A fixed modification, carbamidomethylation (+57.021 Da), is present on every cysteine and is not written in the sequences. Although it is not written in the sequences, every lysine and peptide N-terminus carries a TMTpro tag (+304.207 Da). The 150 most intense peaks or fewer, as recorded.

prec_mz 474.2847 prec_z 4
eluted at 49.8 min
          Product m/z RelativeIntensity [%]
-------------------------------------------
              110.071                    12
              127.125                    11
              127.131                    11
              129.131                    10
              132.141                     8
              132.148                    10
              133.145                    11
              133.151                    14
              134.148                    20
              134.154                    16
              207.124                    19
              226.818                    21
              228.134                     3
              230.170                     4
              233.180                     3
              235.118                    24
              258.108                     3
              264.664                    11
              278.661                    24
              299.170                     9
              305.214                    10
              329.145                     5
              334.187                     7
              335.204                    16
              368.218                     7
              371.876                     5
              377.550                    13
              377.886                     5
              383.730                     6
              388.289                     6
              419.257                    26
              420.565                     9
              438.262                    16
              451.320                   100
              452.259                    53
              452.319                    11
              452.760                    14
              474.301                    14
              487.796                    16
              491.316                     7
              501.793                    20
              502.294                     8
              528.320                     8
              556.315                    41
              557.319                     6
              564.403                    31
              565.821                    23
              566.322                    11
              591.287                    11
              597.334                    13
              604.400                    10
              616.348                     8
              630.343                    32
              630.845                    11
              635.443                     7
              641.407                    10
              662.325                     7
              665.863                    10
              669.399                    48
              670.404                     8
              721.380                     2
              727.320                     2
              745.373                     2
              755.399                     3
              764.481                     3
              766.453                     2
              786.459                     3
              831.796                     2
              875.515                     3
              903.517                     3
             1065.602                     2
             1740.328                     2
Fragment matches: y1 at 451.320, y2 at 564.403, y3 at 635.443, y4 at 764.481, b1 at 419.257, b2 at 556.315, b2^2+ at 278.661, b3 at 669.399, b3^2+ at 335.204, b4 at 766.453, b4^2+ at 383.730, b5 at 903.517, b5^2+ at 452.259, b6^2+ at 501.793, b7^2+ at 565.821, b7^3+ at 377.550, b8^2+ at 630.343, b8^3+ at 420.565, b9^2+ at 665.863, y5-NH3 at 875.515, y5-NH3^2+ at 438.262, y6-NH3^2+ at 487.796, a2 at 528.320, a3 at 641.407, PH-CO internal at 207.124, VQ internal at 228.134, PH internal at 235.118, QE internal at 258.108, QEA internal at 329.145, PHV internal at 334.187, PHVQE internal at 591.287, PHVQEA internal at 662.325, Imm-H at 110.071, intact tag at 305.214, reporter ion at 127.125, reporter ion at 127.131, reporter ion at 129.131, reporter ion at 132.141, reporter ion at 132.148, reporter ion at 133.145, reporter ion at 133.151, reporter ion at 134.148, reporter ion at 134.154, b7^3+ isotope at 377.886, y1 isotope at 452.319, b5^2+ isotope at 452.760, b6^2+ isotope at 502.294, b2 isotope at 557.319, b7^2+ isotope at 566.322, b8^2+ isotope at 630.845, b3 isotope at 670.404
Candidate peptides:
- NHLPHVQEALK	confident
Modified residues: only the fixed ones; Theoretical neutral mass: 1893.1082 Da; Precursor mass error: +0.8 ppm; Share of listed intensity explained: 86%; Cleavages seen: 10 of 10; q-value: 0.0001; From protein: S-adenosylmethionine-dependent methyltransferase domain-containing protein (Bd3615, Q6MHD5); Location: 62-72; Measured neutral mass: 1893.110 Da

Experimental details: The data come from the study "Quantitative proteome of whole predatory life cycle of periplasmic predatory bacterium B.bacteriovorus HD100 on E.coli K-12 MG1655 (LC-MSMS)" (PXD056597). Organism(s): Bdellovibrio bacteriovorus HD100. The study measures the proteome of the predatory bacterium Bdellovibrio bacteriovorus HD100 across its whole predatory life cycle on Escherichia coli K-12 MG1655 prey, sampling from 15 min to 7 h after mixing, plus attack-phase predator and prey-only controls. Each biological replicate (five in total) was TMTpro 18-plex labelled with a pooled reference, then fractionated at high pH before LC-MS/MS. Recorded for this sample: strain: HD100 and K-12 MG1655; material: cell pellet; genotype: wild type; medium: Ca/HEPES buffer. The digesting enzyme was trypsin. Instrument = Orbitrap Fusion Lumos.